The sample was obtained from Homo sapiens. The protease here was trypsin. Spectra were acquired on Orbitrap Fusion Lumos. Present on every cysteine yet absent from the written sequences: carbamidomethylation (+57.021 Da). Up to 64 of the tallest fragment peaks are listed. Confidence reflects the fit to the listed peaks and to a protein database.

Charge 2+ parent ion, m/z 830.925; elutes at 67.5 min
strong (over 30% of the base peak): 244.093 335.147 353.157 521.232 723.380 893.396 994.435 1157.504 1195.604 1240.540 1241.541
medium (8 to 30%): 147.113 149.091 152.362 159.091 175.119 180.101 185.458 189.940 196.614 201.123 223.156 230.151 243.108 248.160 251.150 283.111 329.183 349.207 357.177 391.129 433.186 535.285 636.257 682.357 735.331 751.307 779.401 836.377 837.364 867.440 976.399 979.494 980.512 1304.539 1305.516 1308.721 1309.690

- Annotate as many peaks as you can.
  147.113 [y1] | 159.091 [immonium W] | 230.151 [y2-H2O] | 248.160 [y2] | 329.183 [INT internal] | 335.147 [b3-H2O] | 349.207 [y3] | 353.157 [b3] | 535.285 [y4] | 682.357 [y5] | 723.380 [y12²⁺] | 867.440 [y7] | 979.494 [b9] | 980.512 [y8] | 1195.604 [y10]

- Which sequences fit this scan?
  SQHINTLGQFWTTK
Probability: 99%